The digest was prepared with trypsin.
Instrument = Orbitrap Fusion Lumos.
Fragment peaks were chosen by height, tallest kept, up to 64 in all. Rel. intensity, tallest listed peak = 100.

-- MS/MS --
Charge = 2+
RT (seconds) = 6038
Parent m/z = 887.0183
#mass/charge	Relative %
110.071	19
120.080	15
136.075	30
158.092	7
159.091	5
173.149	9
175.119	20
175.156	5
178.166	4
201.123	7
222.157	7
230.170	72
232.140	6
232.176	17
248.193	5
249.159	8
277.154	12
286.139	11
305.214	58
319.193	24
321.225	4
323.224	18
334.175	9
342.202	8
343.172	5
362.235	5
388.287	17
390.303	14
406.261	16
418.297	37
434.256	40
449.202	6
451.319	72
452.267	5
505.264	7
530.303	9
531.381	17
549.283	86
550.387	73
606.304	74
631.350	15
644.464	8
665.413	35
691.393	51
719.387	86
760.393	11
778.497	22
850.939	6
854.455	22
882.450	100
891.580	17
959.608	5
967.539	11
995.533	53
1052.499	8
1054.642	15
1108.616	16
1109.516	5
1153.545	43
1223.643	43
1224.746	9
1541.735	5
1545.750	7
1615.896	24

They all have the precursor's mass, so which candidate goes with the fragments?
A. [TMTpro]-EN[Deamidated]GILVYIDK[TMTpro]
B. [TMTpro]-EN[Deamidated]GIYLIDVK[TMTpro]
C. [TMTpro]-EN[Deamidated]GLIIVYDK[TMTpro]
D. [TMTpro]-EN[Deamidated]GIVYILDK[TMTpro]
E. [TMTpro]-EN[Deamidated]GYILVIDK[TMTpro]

The answer is B.

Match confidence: 99%
Ion assignments:
136.075,immonium Y
249.159,internal IY-CO
277.154,internal IY
286.139,internal N[Deamidated]GI
305.214,whole tag
334.175,internal GIY
342.202,internal LID
406.261,a1
434.256,b1
449.202,internal N[Deamidated]GIY
451.319,y1
505.264,internal YLID
549.283,b2
550.387,y2
606.304,b3
665.413,y3
691.393,a4
719.387,b4
778.497,y4
854.455,a5
882.450,b5
891.580,y5
967.539,a6
995.533,b6
1054.642,y6
1108.616,b7
1223.643,b8
1224.746,y8